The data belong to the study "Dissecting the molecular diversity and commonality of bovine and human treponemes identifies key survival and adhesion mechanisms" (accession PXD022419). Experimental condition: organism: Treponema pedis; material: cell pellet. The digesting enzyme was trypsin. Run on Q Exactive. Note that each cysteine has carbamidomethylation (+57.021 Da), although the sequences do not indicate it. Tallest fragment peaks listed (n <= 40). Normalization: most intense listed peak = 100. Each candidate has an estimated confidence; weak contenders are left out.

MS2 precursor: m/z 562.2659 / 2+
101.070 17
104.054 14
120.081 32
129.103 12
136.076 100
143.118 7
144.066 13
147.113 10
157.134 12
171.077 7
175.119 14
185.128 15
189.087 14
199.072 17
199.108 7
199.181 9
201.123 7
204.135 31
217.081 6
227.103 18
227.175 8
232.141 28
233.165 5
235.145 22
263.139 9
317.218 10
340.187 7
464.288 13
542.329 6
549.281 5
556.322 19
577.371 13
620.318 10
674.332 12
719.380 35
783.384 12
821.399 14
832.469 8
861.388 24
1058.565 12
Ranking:
#1 YVYFFGDGR (prob. 0.90)
Precursor error: +3.4 ppm | Share of listed intensity explained: 36% | Backbone bonds with an ion: 3 of 8 | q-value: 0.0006 | Precursor neutral mass: 1122.517 Da
Assignments: 136.076 -> immonium Y; 120.081 -> immonium F; 232.141 -> y2; 861.388 -> y7; 235.145 -> a2; 175.119 -> y1; 263.139 -> b2